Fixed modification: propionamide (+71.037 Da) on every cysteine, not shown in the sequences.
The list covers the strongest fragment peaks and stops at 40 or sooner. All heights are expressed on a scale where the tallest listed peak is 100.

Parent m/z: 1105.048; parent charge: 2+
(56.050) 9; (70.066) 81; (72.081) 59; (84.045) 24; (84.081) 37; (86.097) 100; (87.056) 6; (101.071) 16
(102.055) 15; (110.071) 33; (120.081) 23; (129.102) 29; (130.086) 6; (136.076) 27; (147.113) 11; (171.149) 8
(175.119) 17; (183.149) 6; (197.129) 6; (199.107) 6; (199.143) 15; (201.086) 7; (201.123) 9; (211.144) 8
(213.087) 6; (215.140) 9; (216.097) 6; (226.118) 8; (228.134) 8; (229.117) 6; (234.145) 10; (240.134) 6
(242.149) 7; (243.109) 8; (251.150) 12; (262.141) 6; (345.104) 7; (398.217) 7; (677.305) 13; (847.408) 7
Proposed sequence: VVYGGGAAEISCALAVSQEADK - weak
Neutral mass: 2208.081 Da
Peak annotations: 72.081 -> immonium V, 84.045 -> immonium E-18, 84.081 -> immonium K-17, 86.097 -> immonium L/I, 101.071 -> immonium Q, 102.055 -> immonium E, 129.102 -> y1-18, 130.086 -> y1-17, 136.076 -> immonium Y, 147.113 -> y1, 171.149 -> a2, 199.143 -> b2, 243.109 -> internal GGGA, 262.141 -> y2, 677.305 -> y6, 847.408 -> y8

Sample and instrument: The sample derives from Homo sapiens. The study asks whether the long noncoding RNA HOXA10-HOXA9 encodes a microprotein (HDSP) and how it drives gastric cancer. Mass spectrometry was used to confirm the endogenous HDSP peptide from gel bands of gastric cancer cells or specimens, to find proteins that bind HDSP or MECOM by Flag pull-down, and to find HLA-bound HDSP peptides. Protein cleavage by trypsin. Spectra were recorded on Q Exactive HF using HCD fragmentation.